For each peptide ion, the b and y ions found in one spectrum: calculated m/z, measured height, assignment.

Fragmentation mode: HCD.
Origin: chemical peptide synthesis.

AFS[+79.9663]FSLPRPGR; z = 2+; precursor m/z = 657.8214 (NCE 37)
* 175.119[510] (y1)
* 219.113[230] (b2)
* 291.677[460] (y5^2+)
* 329.193[1000] (y3)
* 348.219[380] (y6^2+)
* 391.735[390] (y7^2+)
* 465.269[870] (y8^2+)
* 582.347[820] (y5)
* 695.431[140] (y6)
* 782.463[410] (y7)
* 929.532[320] (y8)

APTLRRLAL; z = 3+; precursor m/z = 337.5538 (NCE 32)
* 132.102[100] (y1)
* 169.097[20] (b2)
* 203.139[50] (y2)
* 314.716[80] (y5^2+)
* 348.219[30] (b6^2+)
* 371.258[110] (y6^2+)
* 404.761[120] (b7^2+)
* 421.782[1000] (y7^2+)
* 440.280[10] (b8^2+)
* 470.309[730] (y8^2+)
* 472.324[50] (y4)
* 628.425[10] (y5)
* 695.431[30] (b6)
* 808.515[20] (b7)
* 842.557[10] (y7)

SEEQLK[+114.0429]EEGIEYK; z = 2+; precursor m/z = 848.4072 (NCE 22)
* 147.113[230] (y1)
* 217.082[110] (b2)
* 310.176[490] (y2)
* 346.124[200] (b3)
* 439.219[560] (y3)
* 474.183[330] (b4)
* 552.303[100] (y4)
* 587.267[430] (b5)
* 609.324[480] (y5)
* 611.819[60] (y9^2+)
* 675.849[320] (y10^2+)
* 738.367[350] (y6)
* 740.370[950] (y11^2+)
* 775.354[80] (b12^2+)
* 804.891[90] (y12^2+)
* 829.405[440] (b6)
* 867.409[870] (y7)
* 958.448[230] (b7)
* 1087.490[280] (b8)
* 1109.547[1000] (y8)
* 1222.631[490] (y9)
* 1257.596[450] (b10)
* 1350.690[100] (y10)
* 1386.638[310] (b11)
* 1549.702[140] (b12)

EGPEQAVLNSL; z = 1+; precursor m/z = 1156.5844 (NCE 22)
* 284.124[10] (b3)
* 333.177[10] (y3)
* 413.167[10] (b4)
* 446.261[20] (y4)
* 541.225[90] (b5)
* 545.329[50] (y5)
* 612.262[300] (b6)
* 616.366[110] (y6)
* 711.331[1000] (b7)
* 744.425[110] (y7)
* 824.415[900] (b8)
* 938.458[430] (b9)
* 970.520[170] (y9)
* 1025.490[440] (b10)
* 1027.542[20] (y10)

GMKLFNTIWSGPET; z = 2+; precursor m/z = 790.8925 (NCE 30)
* 120.066[50] (y1)
* 189.069[20] (b2)
* 249.108[50] (y2)
* 317.164[60] (b3)
* 346.161[1000] (y3)
* 403.182[470] (y4)
* 430.248[260] (b4)
* 490.214[270] (y5)
* 577.317[170] (b5)
* 618.316[10] (b11^2+)
* 666.842[10] (b12^2+)
* 676.294[340] (y6)
* 691.360[70] (b6)
* 731.363[20] (b13^2+)
* 789.378[30] (y7)
* 792.407[90] (b7)
* 905.491[160] (b8)
* 1091.571[70] (b9)
* 1178.603[70] (b10)
* 1235.624[90] (b11)

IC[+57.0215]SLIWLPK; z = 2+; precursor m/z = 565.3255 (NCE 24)
* 147.113[20] (y1)
* 244.166[260] (y2)
* 274.122[560] (b2)
* 357.250[80] (y3)
* 361.154[80] (b3)
* 474.238[60] (b4)
* 508.784[340] (y8^2+)
* 543.329[130] (y4)
* 587.322[30] (b5)
* 656.413[130] (y5)
* 769.497[110] (y6)
* 773.401[60] (b6)
* 856.529[1000] (y7)
* 886.486[50] (b7)
* 1016.560[400] (y8)

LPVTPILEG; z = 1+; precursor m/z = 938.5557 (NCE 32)
* 211.144[790] (b2)
* 318.166[280] (y3)
* 411.260[590] (b4)
* 508.313[200] (b5)
* 528.303[1000] (y5)
* 621.397[310] (b6)
* 629.350[280] (y6)
* 734.481[170] (b7)
* 825.472[120] (y8)
* 863.524[140] (b8)

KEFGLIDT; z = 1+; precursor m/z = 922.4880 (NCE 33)
* 120.066[60] (y1)
* 235.092[40] (y2)
* 258.145[320] (b2)
* 348.177[70] (y3)
* 405.213[420] (b3)
* 461.261[30] (y4)
* 462.235[190] (b4)
* 575.319[1000] (b5)
* 665.350[90] (y6)
* 688.403[690] (b6)
* 803.430[490] (b7)

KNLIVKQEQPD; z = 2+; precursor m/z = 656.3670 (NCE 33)
* 134.045[20] (y1)
* 231.098[1000] (y2)
* 243.145[60] (b2)
* 356.229[90] (b3)
* 359.156[30] (y3)
* 469.313[110] (b4)
* 477.293[20] (b8^2+)
* 541.322[70] (b9^2+)
* 568.382[130] (b5)
* 589.848[10] (b10^2+)
* 616.257[20] (y5)
* 696.477[30] (b6)
* 744.352[100] (y6)
* 824.535[20] (b7)
* 843.421[100] (y7)
* 953.578[70] (b8)
* 956.505[50] (y8)
* 1069.589[50] (y9)
* 1081.636[180] (b9)
* 1183.632[50] (y10)